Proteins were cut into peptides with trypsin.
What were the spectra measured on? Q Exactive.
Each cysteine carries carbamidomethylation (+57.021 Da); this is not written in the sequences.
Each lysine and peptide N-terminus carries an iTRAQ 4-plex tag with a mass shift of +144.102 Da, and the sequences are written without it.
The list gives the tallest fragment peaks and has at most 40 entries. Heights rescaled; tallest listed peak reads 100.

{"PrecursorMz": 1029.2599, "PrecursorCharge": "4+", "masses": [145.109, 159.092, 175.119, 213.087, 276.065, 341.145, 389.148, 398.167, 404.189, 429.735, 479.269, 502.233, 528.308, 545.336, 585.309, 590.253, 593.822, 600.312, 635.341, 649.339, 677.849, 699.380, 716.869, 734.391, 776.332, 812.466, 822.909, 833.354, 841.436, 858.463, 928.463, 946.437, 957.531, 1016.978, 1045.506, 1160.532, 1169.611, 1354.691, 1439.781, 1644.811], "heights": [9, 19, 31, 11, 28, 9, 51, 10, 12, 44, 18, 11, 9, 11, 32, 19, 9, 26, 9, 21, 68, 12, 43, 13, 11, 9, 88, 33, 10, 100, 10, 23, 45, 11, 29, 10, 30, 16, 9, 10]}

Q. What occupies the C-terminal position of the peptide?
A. Arginine, R.

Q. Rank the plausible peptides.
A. IMRPTDVPDQGLLCDLLWSDPDKDVLGWGENDR - 0.99

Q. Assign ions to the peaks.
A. 175.119 = y1, 404.189 = y3, 590.253 = y5, 776.332 = y6, 833.354 = y7, 946.437 = y8, 1045.506 = y9, 1160.532 = y10, 716.869 = y11^2, 1644.811 = y13, 822.909 = y13^2, 1016.978 = y16^2, 545.336 = b3, 858.463 = b6, 429.735 = b6^2, 957.531 = b7, 479.269 = b7^2, 1169.611 = b9, 585.309 = b9^2, 649.339 = b10^2, 1354.691 = b11, 677.849 = b11^2, 734.391 = b12^2, 928.463 = b15^2, 528.308 = b3-NH3, 841.436 = b6-NH3, 213.087 = int. PD, 276.065 = int. CD, 341.145 = int. PDQ, 389.148 = int. LCD, 398.167 = int. PDQG, 502.233 = int. LLCD, 600.312 = int. DPDK, 699.380 = int. PDKDV, 812.466 = int. PDKDVL, 159.092 = immonium W, 145.109 = whole tag

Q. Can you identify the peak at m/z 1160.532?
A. The signal at m/z 1160.532 is annotated y10: the last 10 residues (DVLGWGENDR), charge 1+.

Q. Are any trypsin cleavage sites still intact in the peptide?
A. Number missed: 1, directly after K23.